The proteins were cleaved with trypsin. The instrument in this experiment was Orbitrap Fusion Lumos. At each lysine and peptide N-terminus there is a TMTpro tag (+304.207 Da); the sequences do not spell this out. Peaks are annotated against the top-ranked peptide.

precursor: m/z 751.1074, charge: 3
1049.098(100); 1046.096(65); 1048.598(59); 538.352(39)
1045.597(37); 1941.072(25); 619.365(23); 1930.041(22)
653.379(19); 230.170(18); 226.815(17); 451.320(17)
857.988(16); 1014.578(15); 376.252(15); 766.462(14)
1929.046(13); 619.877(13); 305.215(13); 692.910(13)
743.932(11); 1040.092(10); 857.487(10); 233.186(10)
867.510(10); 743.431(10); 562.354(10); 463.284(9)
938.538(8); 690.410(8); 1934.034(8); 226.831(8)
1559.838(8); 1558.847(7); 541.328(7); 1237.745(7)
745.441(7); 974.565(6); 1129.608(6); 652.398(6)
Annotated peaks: 538.35 (y2), 653.38 (y3), 451.32 (y1), 857.99 (b10^2 13C), 1014.58 (y6), 376.25 (b1), 766.46 (y4), 305.22 (cleaved tag), 692.91 (b7^2), 743.93 (b8^2 13C), 857.49 (b10^2), 867.51 (y5), 743.43 (b8^2), 562.35 (b3), 463.28 (b2), 938.54 (y11^2), 690.41 (b4), 1237.75 (b6), 745.44 (precursor-NH3^3), 1129.61 (y7)
Possible identities:
#1 ASVQKDFTIDSK (99%)
PTMs: only the fixed ones
Calculated mass: 2250.3041 Da
Precursor mass error: -1.7 ppm
Matched intensity: 36%
Backbone bonds with an ion: 11 of 11
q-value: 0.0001
Neutral mass: 2250.300 Da
Order taken from the database: none